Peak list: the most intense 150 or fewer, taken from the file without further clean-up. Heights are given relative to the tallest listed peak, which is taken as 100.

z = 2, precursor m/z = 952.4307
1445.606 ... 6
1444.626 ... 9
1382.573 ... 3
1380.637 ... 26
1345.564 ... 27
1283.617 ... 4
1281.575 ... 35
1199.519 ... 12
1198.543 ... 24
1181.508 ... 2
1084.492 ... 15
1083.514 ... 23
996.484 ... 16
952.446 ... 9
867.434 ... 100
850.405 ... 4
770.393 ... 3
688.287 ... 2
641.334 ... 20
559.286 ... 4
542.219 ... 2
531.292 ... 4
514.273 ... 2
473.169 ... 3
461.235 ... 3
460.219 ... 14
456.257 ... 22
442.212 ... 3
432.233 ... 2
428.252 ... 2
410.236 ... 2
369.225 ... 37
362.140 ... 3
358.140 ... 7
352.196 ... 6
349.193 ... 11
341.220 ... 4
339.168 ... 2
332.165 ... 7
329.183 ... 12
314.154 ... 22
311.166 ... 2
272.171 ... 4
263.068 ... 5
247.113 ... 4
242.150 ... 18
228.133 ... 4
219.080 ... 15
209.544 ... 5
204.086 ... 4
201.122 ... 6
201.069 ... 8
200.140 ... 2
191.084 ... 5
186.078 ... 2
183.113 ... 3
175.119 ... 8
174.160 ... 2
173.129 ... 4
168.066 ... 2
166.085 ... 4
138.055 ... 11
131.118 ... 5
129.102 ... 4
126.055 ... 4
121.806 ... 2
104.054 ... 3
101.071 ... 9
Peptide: MSLQVM[Oxidation]DSEPEGQSPPR
How sure: very strong
Mods: oxidation on M6
Theoretical neutral mass: 1902.8452 Da
Precursor mass error: +0.9 ppm
Explained intensity: 81%
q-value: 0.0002
Protein: Phospholipid phosphatase-related protein type 4 (Plppr4, Q7TMB7)
Protein positions: 461-477
Protein's organism: Rattus norvegicus
Order not fixed by the main ion series: M1-S2, G12-Q13
Peak assignments: y8 867.434 | y3 369.225 | y12-CH4SO 1281.575 | y12 1345.564 | y13-CH4SO 1380.637 | y11 1198.543 | y10 1083.514 | y4 456.257 | b3-H2O 314.154 | y6 641.334 | int(LQ) 242.150 | y9 996.484 | b2 219.080 | b4 460.219 | b11-CH4SO 1199.519 | int(SLQ) 329.183 | imm(Q) 101.071 | y13 1444.626 | b2-H2O 201.069 | y1 175.119 | b3 332.165 | y3-NH3 352.196 | int(SL) 201.122 | a2 191.084 | int(M[Oxidation]D) 263.068 | int(QV) 228.133 | y2 272.171 | int(LQV) 341.220 | b5 559.286 | y8-NH3 850.405 | int(VM[Oxidation]) 247.113 | int(SL-CO) 173.129 | imm(M) 104.054 | b4-H2O 442.212 | int(SL-H2O) 183.113 | y7 770.393 | int(VM[Oxidation]D) 362.140 | y11-NH3 1181.508 | int(SLQV) 428.252 | int(QV-CO) 200.140

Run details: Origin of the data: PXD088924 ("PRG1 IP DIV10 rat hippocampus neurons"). Biological source: Rattus norvegicus. Conditions of this sample: material: primary hippocampal neurons, immunoprecipitate; time: 10 days in vitro. The sample was digested using trypsin. Data were collected on Q Exactive HF-X. Multiply charged fragments may be listed at their singly charged m/z, since the data were charge-deconvoluted.